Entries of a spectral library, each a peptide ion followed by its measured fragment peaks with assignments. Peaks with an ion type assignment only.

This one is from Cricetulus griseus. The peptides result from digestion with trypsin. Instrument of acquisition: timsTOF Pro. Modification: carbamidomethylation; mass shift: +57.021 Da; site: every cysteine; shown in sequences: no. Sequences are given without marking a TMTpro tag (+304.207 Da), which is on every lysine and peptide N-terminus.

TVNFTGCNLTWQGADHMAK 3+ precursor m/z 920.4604
110.0720: 0.096 imm H
159.0890: 0.098 imm W
522.3540: 0.027 y_2
581.2990: 0.018 y_8 2+
619.3710: 0.024 b_3
653.3940: 0.024 y_3
674.3340: 0.040 y_9 2+
766.4380: 0.035 b_4
781.4030: 0.012 y_11 2+
790.4550: 0.035 y_4
839.4910: 0.011 a_5
867.4850: 0.040 b_5
924.5080: 0.017 b_6
1033.5400: 0.075 y_7
1084.5430: 0.012 b_7
1110.5150: 0.012 b_17-H2O 2+
1311.6650: 0.034 b_9
1448.7220: 0.042 y_10
1892.8950: 0.026 y_14
2237.0410: 0.022 y_17-H2O
2255.0710: 0.014 y_17
2759.3840: 1.000 precursor
Estimated probability: 99%

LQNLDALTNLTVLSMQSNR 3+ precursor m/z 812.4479
175.1210: 0.274 y_1
191.0860: 0.084 internal-SM-CO
213.1610: 0.049 internal-VL
216.0990: 0.178 internal-TN
219.0810: 0.057 internal-SM
376.1960: 0.049 y_3
418.2980: 0.210 b_1
504.2520: 0.083 y_4
546.3540: 0.278 b_2
635.2970: 0.205 y_5
643.3660: 0.042 b_3-NH3
660.3980: 0.679 b_3
722.3220: 0.562 y_6
745.4840: 0.094 a_4
773.4800: 0.327 b_4
818.3800: 0.054 y_7-NH3
835.4070: 0.733 y_7
871.4800: 0.153 b_5-NH3
888.5090: 0.631 b_5
934.4750: 0.443 y_8
941.5290: 0.054 b_6-H2O
959.5470: 1.000 b_6
1035.5240: 0.738 y_9
1072.6270: 0.365 b_7
1148.6071: 0.186 y_10
1155.6630: 0.163 b_8-H2O
1173.6770: 0.218 b_8
1245.6240: 0.045 y_11-NH3
1262.6520: 0.143 y_11
1363.6960: 0.098 y_12
1382.7960: 0.050 b_10-H2O
1400.7980: 0.308 b_10
Estimated probability: 99%

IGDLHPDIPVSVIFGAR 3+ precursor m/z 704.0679
110.0720: 0.962 imm H
120.0810: 0.150 imm F
158.0930: 0.128 y_1-NH3
169.1340: 0.484 internal-PV-CO
197.1290: 0.131 internal-PV
213.0880: 0.164 internal-PD
383.2300: 0.044 internal-PVSV
390.3060: 0.032 a_1
418.2960: 0.033 b_1
433.2170: 0.060 y_4-NH3
450.2450: 0.034 y_4
496.3110: 0.038 internal-PVSVI
563.3270: 0.054 y_5
583.3240: 0.055 b_8 2+
590.3420: 0.672 b_3
662.3910: 0.063 y_6
749.4270: 0.200 y_7
812.4910: 0.120 a_5
840.4850: 0.246 b_5
848.4960: 0.038 y_8
945.5490: 1.000 y_9
1052.5649: 0.306 b_7
1058.6340: 0.148 y_10
1173.6591: 0.057 y_11
1270.7061: 0.251 y_12
Estimated probability: 99%